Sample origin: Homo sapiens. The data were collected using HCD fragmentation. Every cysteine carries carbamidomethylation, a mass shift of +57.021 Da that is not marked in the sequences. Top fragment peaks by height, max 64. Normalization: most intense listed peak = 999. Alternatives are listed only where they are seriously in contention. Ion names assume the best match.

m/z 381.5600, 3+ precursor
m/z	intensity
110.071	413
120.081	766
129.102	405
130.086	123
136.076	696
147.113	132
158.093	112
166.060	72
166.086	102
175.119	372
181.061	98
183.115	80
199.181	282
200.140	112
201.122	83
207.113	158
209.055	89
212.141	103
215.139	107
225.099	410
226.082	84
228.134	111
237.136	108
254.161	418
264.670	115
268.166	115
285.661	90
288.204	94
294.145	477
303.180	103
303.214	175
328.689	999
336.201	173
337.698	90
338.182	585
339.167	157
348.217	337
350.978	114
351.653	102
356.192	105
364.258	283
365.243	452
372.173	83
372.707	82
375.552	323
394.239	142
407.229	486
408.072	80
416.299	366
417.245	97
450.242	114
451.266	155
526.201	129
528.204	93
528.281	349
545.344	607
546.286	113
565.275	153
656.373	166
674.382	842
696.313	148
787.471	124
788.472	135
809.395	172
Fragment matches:
ion	m/z
y1	147.113
y2	303.214
y3	416.299
y4	545.344
y5	674.382
y5(2+)	337.698
y6	787.471
y6(2+)	394.239
b3	356.192
y1-H2O	129.102
y1-NH3	130.086
y3-NH3(2+)	200.140
y5-H2O	656.373
y5-H2O(2+)	328.689
b2-H2O	225.099
b2-NH3	226.082
b3-H2O	338.182
b3-NH3	339.167
b4-H2O	451.266
prec-H2O(3+)	375.552
EELR internal	528.281
Top candidate: QNLIEELRK
Assignment confidence: 0.90
Modifications: none | Molecular formula: C49H87N15O16 | Calculated monoisotopic mass: 1141.6455 Da | Precursor error: +11.1 ppm